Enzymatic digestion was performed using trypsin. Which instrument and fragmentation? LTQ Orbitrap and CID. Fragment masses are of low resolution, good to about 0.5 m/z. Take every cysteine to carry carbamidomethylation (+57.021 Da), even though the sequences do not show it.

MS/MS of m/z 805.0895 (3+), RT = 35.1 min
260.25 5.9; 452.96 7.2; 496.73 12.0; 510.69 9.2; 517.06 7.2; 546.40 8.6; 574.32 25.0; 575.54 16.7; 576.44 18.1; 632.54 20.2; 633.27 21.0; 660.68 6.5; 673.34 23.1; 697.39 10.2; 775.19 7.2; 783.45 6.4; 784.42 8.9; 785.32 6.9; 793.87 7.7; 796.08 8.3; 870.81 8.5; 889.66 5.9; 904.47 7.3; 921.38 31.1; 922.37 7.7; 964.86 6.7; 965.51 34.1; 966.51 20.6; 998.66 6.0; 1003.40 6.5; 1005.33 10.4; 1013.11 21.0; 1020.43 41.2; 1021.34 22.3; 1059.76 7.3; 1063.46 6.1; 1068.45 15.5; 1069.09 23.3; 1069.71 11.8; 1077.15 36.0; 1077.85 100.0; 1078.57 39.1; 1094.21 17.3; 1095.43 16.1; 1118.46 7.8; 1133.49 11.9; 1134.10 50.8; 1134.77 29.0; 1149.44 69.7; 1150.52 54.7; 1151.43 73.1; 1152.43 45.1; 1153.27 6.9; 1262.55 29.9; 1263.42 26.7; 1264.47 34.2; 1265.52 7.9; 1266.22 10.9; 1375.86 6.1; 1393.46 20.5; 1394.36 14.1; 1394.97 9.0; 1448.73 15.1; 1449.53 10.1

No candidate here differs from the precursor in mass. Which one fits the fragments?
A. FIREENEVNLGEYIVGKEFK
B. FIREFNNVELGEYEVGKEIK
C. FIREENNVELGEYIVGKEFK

The answer is B, FIREFNNVELGEYEVGKEIK.

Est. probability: 99%
Fragment assignments:
260.25: y2
510.69: b8^2
574.32: y5
576.44: y10^2
633.27: y11^2
673.34: y6
697.39: y12^2
784.42: y7-H2O
870.81: b14^2
904.47: b7-NH3
921.38: b7
922.37: b7 M+1
965.51: y8
966.51: y8 M+1
1003.40: b8-NH3
1013.11: b17^2
1020.43: b8
1021.34: b8 M+1
1077.15: y18^2
1077.85: b18^2
1133.49: y19^2 or y10-H2O
1134.10: b19^2
1149.44: b9
1150.52: b9 M+1
1151.43: y10
1152.43: y10 M+1
1262.55: b10
1263.42: b10 M+1
1264.47: y11
1265.52: y11 M+1
1448.73: b12